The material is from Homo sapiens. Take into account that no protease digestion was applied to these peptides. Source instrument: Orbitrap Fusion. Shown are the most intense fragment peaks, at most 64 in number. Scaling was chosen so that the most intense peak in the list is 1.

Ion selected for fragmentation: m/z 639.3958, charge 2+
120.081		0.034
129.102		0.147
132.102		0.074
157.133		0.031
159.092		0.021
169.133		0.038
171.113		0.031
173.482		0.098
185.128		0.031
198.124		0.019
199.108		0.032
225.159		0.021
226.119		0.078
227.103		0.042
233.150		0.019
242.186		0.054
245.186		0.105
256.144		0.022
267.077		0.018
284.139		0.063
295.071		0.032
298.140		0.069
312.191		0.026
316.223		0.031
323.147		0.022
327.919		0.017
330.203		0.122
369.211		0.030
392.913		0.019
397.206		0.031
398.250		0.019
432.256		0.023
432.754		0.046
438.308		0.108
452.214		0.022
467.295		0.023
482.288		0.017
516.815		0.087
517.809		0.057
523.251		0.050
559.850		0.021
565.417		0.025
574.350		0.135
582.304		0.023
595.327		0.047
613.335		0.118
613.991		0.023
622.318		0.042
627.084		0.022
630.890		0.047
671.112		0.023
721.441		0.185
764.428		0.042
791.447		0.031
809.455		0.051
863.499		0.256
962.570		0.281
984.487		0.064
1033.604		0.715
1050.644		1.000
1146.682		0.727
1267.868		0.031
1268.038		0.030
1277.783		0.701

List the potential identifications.
KLPQPEAVVALL
Confidence: 0.99

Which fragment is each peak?
y1: 132.102
y2: 245.186
y3: 316.223
b2: 242.186
b4: 467.295
b7: 764.428
b8: 863.499
b8++: 432.256
b9: 962.570
b10: 1033.604
b11: 1146.682
b2-NH3: 225.159
prec: 1277.783
internal PEA: 298.140
internal PEAV: 397.206
internal PQPE: 452.214
internal PQPEA: 523.251
internal PQPEAV: 622.318

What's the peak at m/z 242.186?
The ion b2 gives the peak at m/z 242.186; it corresponds to the first 2 residues (KL), charge 1+.

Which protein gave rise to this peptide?
Protein scribble homolog (SCRIB, Q14160), residues 618 to 629.

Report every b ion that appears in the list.
b2, b4, b7, b8, b9, b10 and b11.

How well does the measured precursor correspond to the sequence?
The deviation from the calculated m/z of 639.3950 is +1.2 ppm.